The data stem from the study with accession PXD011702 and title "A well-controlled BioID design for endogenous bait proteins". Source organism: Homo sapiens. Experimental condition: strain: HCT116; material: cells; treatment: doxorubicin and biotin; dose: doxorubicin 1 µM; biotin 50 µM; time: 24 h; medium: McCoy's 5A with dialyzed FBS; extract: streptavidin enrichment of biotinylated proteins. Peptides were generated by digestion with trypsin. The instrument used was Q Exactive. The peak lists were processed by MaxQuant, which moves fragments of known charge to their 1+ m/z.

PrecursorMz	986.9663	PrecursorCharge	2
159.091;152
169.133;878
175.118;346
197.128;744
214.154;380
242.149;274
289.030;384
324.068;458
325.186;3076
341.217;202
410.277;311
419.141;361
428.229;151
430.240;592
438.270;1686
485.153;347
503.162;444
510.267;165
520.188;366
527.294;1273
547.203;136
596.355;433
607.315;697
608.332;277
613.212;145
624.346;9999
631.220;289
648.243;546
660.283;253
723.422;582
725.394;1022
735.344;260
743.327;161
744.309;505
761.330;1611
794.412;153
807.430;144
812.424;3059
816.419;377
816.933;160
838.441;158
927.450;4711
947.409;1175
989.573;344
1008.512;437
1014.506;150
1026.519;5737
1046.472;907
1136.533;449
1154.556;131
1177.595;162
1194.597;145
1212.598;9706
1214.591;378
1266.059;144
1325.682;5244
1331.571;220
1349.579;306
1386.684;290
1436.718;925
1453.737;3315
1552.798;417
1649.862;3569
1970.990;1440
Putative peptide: TC[+119.0041]PVQLWVDSTPPPGTR [90%]
Calculated mass: 1971.9183 Da
Share of listed intensity explained: 90%
Backbone bonds with an ion: 13 of 16
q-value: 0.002
Precursor neutral mass: 1971.918 Da
Fragment assignments: 159.091 = imm W, 169.133 = internal-PV-CO, 175.118 = y1, 197.128 = internal-PV, 214.154 = internal-QL-CO, 242.149 = internal-QL, 324.068 = b2, 325.186 = internal-PVQ, 341.217 = internal-VQL, 419.141 = internal-C[+119.0041]PV, 428.229 = internal-QLW, 430.240 = y4, 438.270 = internal-PVQL, 510.267 = y5-NH3, 520.188 = b4, 527.294 = y5, 547.203 = internal-C[+119.0041]PVQ, 607.315 = y6-NH3, 624.346 = y6, 631.220 = b5-NH3, 648.243 = b5, 723.422 = internal-PVQLWV, 725.394 = y7, 744.309 = b6-NH3, 761.330 = b6, 794.412 = y8-H2O, 812.424 = y8, 927.450 = y9, 947.409 = b7, 1008.512 = y10-H2O, 1026.519 = y10, 1046.472 = b8, 1194.597 = y11-H2O, 1212.598 = y11, 1325.682 = y12, 1331.571 = b11-H2O, 1349.579 = b11, 1436.718 = y13-NH3, 1453.737 = y13, 1552.798 = y14, 1649.862 = y15